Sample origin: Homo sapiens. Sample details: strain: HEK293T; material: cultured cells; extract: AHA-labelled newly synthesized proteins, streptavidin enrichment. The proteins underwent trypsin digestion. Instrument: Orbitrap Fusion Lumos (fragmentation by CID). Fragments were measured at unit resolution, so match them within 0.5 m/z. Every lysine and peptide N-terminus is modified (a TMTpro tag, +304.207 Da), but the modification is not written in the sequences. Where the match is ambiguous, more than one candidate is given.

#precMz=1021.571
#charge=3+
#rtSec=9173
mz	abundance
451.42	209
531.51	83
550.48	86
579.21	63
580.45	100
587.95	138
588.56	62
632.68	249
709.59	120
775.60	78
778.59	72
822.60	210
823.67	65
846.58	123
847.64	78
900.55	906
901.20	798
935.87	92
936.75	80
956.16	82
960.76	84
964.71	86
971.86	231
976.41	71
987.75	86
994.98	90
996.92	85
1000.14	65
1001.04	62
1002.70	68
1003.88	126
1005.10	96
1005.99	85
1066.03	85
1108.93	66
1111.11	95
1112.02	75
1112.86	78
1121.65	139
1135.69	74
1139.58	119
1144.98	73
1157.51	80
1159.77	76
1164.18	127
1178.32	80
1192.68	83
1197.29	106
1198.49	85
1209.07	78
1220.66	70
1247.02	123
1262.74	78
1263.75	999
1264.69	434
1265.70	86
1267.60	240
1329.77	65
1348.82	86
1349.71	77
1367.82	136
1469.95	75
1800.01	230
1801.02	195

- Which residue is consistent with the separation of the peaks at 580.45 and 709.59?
  A gap of 129.14 fits glutamate (E), residue mass 129.04.

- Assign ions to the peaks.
  451.42 [y1], 580.45 [y2], 709.59 [y3], 775.60 [b5], 822.60 [y4], 823.67 [y4 13C], 846.58 [b6], 847.64 [b6 13C], 900.55 [y13++], 964.71 [y15++], 971.86 [b17++], 1066.03 [y17++], 1135.69 [b9], 1144.98 [y19++], 1192.68 [b10], 1263.75 [b11], 1264.69 [b11 13C], 1348.82 [y9], 1349.71 [y9 13C], 1800.01 [y13], 1801.02 [y13 13C]

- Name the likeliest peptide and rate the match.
  AVNSVASTTGAPPWANLVSILEEK [near certain]